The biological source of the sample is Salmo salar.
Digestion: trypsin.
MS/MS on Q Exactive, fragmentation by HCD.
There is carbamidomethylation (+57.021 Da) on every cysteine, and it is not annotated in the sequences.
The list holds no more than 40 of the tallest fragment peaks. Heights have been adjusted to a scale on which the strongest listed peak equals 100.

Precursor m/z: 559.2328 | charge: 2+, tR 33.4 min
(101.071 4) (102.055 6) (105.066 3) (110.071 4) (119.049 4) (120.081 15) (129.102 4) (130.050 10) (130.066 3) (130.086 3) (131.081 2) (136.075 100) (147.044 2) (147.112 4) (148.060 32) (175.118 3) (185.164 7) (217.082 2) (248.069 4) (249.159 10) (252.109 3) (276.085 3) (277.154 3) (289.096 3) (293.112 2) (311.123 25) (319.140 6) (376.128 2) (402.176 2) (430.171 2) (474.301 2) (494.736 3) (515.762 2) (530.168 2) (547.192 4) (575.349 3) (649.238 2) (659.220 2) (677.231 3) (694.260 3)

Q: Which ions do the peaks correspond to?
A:
  148.060 y1
  311.123 y2
  248.069 b2
  376.128 b3
  547.192 b5
  694.260 b6
  130.050 y1-H2O
  293.112 y2-H2O
  530.168 b5-NH3
  677.231 b6-NH3
  249.159 LY-CO internal
  277.154 LY internal
  289.096 CQ internal
  319.140 NGF internal
  101.071 immonium Q
  102.055 immonium E
  120.081 immonium F
  136.075 immonium Y

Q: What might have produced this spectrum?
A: SCQNGFLYE
Match confidence: 0.99

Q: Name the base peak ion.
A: The identity of the m/z 136.075 peak is immonium Y: the immonium ion of tyrosine.

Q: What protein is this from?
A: Nucleoside diphosphate kinase (NDKA, B5XCJ8), residues 144 to 152.